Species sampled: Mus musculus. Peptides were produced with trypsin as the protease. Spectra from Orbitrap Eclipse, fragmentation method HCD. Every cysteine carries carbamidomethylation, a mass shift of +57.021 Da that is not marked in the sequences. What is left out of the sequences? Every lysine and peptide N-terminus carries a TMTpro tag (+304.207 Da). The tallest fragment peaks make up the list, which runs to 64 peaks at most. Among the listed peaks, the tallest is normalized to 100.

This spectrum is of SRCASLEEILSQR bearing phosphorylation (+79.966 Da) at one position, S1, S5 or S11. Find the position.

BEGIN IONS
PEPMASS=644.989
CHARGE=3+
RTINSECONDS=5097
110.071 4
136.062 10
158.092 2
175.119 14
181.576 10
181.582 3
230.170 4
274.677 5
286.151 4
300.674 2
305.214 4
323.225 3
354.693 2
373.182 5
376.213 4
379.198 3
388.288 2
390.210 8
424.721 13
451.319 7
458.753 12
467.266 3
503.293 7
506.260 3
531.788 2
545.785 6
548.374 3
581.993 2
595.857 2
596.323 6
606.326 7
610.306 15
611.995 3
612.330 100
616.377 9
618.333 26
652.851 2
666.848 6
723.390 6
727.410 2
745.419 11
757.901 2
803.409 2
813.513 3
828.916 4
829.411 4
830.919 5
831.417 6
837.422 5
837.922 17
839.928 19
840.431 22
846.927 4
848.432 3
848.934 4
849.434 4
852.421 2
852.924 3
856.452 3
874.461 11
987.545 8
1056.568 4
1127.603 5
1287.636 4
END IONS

The location is S5: SRCAS(ph)LEEILSQR. Ion evidence (b2++ at 274.677 and b3++ at 354.693) fits S5, not S1. The ion evidence from y5 at 616.377, y6 at 745.419 and y7 at 874.461 matches a modified S5 and not a modification on S11.

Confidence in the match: almost certain, 99%
Fragment annotation: 158.092 y1-NH3, 175.119 y1, 274.677 b2++, 286.151 y2-NH3, 305.214 intact tag, 354.693 b3++, 373.182 y3-NH3, 390.210 y3, 424.721 b5-H3PO4++, 503.293 y4, 545.785 b7-H3PO4++, 610.306 b8-H3PO4++, 612.330 parent-H3PO4+++, 616.377 y5, 666.848 b9-H3PO4++, 723.390 b10-H3PO4++, 727.410 y6-H2O, 745.419 y6, 848.432 b5-H3PO4, 856.452 y7-H2O, 874.461 y7, 987.545 y8, 1056.568 y9-H3PO4, 1127.603 y10-H3PO4, 1287.636 y11-H3PO4